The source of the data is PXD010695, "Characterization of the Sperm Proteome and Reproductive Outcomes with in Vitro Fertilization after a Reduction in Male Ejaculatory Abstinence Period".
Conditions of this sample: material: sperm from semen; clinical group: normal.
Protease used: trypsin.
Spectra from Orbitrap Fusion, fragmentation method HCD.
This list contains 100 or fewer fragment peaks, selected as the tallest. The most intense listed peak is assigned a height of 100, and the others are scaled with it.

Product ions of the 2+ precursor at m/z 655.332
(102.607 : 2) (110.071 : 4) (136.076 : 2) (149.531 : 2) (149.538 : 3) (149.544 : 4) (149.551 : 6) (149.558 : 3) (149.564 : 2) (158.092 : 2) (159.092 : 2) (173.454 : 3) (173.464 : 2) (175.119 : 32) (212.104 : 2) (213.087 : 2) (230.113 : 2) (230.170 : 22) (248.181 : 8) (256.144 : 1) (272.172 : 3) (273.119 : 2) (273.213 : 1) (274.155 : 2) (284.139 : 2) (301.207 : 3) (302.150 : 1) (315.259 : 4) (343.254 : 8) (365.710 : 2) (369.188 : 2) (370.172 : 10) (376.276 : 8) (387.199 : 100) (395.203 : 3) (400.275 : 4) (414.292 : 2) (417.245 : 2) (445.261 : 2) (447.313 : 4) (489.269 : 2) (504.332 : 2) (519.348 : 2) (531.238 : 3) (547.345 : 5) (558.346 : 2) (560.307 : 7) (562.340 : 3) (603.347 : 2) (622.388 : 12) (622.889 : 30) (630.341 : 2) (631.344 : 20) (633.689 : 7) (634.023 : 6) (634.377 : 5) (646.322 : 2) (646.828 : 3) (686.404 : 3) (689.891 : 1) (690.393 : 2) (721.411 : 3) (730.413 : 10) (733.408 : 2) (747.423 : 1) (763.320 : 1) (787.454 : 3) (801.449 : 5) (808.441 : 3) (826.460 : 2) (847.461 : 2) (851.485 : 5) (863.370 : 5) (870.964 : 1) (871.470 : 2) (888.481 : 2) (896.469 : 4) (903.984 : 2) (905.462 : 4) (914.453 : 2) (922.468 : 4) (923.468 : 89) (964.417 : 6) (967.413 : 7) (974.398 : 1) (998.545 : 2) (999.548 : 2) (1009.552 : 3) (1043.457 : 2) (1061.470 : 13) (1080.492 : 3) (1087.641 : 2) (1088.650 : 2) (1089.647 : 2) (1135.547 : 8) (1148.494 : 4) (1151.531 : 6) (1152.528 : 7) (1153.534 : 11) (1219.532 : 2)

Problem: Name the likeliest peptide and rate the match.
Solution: {"[TMT6plex]-LGFSSSDPDR": "very high, 99%"}

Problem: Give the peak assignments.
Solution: 158.092 is y1-NH3+; 175.119 is y1+; 213.087 is internal DP; 230.170 is whole tag; 273.119 is y2-NH3+; 315.259 is a1+; 343.254 is b1+; 369.188 is y3-H2O+; 370.172 is y3-NH3+; 387.199 is y3+; 400.275 is b2+; 519.348 is a3+; 547.345 is b3+; 634.377 is b4+; 646.322 is parent-H2O++; 646.828 is parent-H2O++ isotope; 721.411 is b5+; 763.320 is y7+; 808.441 is b6+; 905.462 is b7-H2O+; 923.468 is b7+; 967.413 is y9+; 1135.547 is b9+

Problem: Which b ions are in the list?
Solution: b1, b2, b3, b4, b5, b6, b7 and b9.

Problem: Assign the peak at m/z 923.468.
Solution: The signal at m/z 923.468 is annotated b7+: the first 7 residues (LGFSSSD), charge 1+.

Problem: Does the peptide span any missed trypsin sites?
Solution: No site was missed.

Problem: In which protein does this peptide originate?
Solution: DDB1- and CUL4-associated factor 1 (DCAF1, Q9Y4B6), residues 285 to 294.